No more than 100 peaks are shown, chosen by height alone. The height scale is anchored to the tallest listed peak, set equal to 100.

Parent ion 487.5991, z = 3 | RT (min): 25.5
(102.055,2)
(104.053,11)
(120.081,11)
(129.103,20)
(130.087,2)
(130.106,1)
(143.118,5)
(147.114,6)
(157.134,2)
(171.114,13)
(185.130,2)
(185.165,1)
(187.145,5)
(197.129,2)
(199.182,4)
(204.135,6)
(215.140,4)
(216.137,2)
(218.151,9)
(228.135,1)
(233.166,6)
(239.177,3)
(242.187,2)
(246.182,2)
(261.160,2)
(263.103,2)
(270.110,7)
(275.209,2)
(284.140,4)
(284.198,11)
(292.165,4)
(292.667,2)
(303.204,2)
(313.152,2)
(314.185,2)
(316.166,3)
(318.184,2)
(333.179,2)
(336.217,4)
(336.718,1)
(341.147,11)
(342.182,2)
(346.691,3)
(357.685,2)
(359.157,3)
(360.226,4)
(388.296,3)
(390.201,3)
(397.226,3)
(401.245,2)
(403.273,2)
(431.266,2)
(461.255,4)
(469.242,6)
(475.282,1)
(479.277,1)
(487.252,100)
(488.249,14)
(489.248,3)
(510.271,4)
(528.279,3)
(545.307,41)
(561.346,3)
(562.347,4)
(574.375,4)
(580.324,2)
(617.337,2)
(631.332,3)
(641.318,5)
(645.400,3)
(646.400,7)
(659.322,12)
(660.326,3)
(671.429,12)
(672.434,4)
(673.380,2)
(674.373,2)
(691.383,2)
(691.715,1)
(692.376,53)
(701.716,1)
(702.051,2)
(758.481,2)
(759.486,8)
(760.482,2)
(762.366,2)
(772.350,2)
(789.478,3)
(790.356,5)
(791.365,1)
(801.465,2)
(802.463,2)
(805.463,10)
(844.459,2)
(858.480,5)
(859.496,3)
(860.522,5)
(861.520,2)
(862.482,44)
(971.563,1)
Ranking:
* ELREMMPWLKK	99%
Calculated mass: 1459.7680 Da
Error: +5.1 ppm
Matched intensity: 19%
Protein match: Ketol-acid reductoisomerase (NADP(+)) (ilvC, A0A8S0XBV1)
Residues: 320-330
Precursor neutral mass: 1459.775 Da
What each peak is:
y1-H2O	129.103
b5	659.322
y5	671.429
imm M	104.053
y1	147.114
b6	790.356
b5-H2O	641.318
y5 2+	336.217
y4	574.375
y5 isotope	672.434
a2	215.140
b4-H2O	510.271
b4	528.279
b5 isotope	660.326
y3	388.296
y1-NH3	130.087
y2	275.209
a6	762.366
y6	802.463
a1	102.055
b6-H2O	772.350
y5 2+ isotope	336.718
y1-H2O isotope	130.106
b6 isotope	791.365

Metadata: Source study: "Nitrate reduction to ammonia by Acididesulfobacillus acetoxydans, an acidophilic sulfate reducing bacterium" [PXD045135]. Taxonomy: Acididesulfobacillus acetoxydans. Sample conditions: strain: DSM 29876; material: cells; medium: anoxic basal medium with glycerol and yeast extract; time: mid-exponential phase; treatment: sulfate as electron acceptor (20 mM sulfate). Cleavage enzyme: trypsin. Instrument: Orbitrap Exploris 480; fragmentation: HCD.